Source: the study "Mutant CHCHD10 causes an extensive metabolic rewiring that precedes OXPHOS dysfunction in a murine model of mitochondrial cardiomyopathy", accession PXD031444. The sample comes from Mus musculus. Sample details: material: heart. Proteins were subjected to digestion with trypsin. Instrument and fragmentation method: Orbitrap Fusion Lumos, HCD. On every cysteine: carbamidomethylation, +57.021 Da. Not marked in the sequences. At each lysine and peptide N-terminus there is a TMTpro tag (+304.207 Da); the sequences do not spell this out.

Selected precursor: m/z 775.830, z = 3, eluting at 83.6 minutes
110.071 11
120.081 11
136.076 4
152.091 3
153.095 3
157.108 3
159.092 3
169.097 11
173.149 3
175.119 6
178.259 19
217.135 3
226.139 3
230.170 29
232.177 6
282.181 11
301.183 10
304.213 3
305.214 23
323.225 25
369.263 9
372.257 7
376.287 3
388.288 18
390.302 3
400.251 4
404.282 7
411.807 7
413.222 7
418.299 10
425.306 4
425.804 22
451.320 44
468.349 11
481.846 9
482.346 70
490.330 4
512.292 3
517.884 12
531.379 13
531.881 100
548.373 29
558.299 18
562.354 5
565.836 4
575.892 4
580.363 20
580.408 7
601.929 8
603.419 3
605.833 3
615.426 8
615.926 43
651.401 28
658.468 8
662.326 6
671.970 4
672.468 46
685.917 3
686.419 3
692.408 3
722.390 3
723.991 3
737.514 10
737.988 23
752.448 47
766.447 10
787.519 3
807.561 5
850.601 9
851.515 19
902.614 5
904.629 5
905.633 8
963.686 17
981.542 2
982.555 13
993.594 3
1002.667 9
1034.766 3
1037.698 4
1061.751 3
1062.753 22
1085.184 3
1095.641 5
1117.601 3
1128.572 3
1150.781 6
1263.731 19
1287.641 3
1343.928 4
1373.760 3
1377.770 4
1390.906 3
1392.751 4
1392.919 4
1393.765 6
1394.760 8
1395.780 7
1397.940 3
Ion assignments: 451.320 y1, 580.363 y2, 651.401 y3, 752.448 y4, 851.515 y5, 982.555 y6, 1095.641 y7, 1263.731 y9, 737.514 b1, 369.263 b1^2, 850.601 b2, 425.804 b2^2, 963.686 b3, 482.346 b3^2, 1062.753 b4, 531.881 b4^2, 580.408 b5^2, 615.926 b6^2, 1343.928 b7, 672.468 b7^2, 737.988 b8^2, 787.519 b9^2, 562.354 y2-H2O, 1034.766 a4, 169.097 int(PA), 282.181 int(PAL), 413.222 int(PALM), 512.292 int(PALMV), 305.214 intact tag
Call: KILVPALMVTAEK - high, 99%
Elemental formula: C89[13C]21H192N18[15N]6O26S
Monoisotopic mass: 2324.4687 Da
Bond coverage: 12 of 12
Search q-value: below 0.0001
From protein: Bifunctional epoxide hydrolase 2 (Ephx2, P34914)
Residues: 482-494
Order taken from the database: none